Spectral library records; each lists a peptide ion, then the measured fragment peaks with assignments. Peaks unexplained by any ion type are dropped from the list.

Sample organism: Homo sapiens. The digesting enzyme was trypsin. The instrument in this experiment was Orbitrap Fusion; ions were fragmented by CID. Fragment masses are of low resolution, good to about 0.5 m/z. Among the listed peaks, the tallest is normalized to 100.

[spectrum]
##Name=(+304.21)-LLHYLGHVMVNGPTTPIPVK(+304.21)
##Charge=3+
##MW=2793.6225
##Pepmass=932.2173
idx,ProductMz,I,ion
1,451.3,24,y1+
2,569.9,21,b7++
3,619.6,26,b8++
4,647.5,99,y3+
5,648.5,23,y3+ isotope
6,685.1,53,b9++
7,734.7,54,b10++
8,791.7,49,b11++
9,820.0,29,b12++ or y13-H2O++
10,857.7,88,y5+
11,858.6,25,y5+ isotope
12,910.2,18,b14-H2O++
13,919.2,12,b14++
14,960.8,70,b15-H2O++
15,969.7,29,b15++
16,1075.0,100,b17++
17,1156.8,19,y8+
18,1157.8,16,y8+ isotope
19,1172.9,13,b19++
20,1213.8,22,y9+
21,1237.9,10,b8+
22,1327.9,21,y10+
23,1328.9,11,y10+ isotope
24,1467.9,12,b10+
25,1557.9,10,y12+
Confidence: 99%

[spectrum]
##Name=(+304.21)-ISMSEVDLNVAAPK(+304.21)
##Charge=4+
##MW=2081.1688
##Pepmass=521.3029
idx,ProductMz,I,ion
1,274.8,100,y2++
2,426.9,13,b5++
3,451.4,10,y1+
4,476.4,37,b6++
5,477.3,40,a2+
6,505.4,4,b2+
7,509.0,5,y7++
8,533.9,4,b7++
9,548.4,66,y2+
10,549.4,17,y2+ isotope
11,566.3,14,y8++
12,616.1,29,y9++
13,619.4,5,y3+
14,636.4,9,b3+
15,637.3,3,b3+ isotope
16,647.4,4,b9++
17,690.4,3,y4+
18,697.1,21,b10++
19,732.7,44,b11++
20,768.1,58,b12++
21,852.5,7,b5+
22,853.4,3,b5+ isotope
Confidence: 99%